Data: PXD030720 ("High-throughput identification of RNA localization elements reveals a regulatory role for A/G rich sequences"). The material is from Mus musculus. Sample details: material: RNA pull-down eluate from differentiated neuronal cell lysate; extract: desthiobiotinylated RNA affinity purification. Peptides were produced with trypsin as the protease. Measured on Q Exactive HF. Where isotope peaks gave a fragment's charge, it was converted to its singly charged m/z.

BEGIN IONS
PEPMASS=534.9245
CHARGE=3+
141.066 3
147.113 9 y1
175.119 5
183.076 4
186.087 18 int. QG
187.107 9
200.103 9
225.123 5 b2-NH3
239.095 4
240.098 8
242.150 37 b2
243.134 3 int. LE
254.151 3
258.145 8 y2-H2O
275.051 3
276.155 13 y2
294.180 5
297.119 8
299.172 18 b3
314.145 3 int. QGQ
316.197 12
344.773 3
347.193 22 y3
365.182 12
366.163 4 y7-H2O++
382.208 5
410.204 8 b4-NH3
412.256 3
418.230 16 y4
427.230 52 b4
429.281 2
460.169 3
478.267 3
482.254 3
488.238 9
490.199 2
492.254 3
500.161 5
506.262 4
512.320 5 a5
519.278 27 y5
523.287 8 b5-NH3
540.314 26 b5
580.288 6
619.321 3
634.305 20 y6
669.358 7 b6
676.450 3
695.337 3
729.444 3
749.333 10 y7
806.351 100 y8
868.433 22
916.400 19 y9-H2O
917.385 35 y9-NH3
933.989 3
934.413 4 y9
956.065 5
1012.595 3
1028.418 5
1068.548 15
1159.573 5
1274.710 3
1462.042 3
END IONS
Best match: LQGQLEQGDDTAAEK
Certainty: 99%
Modifications: none
Elemental formula: C65H107N19O28
Theoretical neutral mass: 1601.7533 Da
Explained intensity: 69%
Bond coverage: 13 of 14
Protein: ATP-binding cassette sub-family F member 1 (Abcf1, Q6P542)
Position in protein: 389-403